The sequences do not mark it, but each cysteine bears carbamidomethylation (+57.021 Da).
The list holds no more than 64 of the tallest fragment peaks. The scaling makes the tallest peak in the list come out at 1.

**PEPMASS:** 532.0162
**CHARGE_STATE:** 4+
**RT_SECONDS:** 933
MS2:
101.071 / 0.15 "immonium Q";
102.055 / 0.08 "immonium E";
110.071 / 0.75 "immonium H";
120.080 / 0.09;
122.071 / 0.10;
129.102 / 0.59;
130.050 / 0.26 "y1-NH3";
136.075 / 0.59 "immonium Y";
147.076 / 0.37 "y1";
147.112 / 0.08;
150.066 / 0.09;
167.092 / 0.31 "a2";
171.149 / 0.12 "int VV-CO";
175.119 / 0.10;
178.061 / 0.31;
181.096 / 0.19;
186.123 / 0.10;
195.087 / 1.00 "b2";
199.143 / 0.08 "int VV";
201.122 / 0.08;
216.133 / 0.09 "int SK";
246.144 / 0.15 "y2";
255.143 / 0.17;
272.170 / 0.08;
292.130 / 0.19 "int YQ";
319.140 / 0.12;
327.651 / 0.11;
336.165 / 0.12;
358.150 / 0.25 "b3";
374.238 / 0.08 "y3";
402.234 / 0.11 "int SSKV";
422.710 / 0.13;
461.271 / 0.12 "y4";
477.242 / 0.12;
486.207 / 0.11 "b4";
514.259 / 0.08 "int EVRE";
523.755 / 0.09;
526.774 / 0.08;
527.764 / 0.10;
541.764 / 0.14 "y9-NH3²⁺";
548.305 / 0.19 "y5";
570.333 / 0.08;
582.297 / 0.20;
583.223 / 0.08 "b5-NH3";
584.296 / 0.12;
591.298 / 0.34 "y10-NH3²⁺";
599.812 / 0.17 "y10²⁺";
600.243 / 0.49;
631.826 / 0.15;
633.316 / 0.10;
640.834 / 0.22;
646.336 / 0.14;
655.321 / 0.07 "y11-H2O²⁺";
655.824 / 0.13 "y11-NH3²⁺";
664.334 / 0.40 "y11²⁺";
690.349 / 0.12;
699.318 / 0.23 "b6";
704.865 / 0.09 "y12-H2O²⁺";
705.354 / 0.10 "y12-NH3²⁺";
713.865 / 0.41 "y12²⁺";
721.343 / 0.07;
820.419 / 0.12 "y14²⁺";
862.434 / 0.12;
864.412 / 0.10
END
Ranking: {"GHYQNVVEVREEHSSKVQ": 0.99}
Elemental formula: C90H141N29O31
Calculated monoisotopic mass: 2124.0348 Da
Explained intensity: 61%
Backbone bonds with an ion: 11 of 17
From protein: Semenogelin-1 (SEMG1, P04279)
Protein positions: 218-235
Species: Homo sapiens
Stretches of unproven order: G1-H2, N5-V6, V9-H13

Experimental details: Sample: Homo sapiens. Experimental condition: material: ejaculated spermatozoa. Fragmentation = HCD.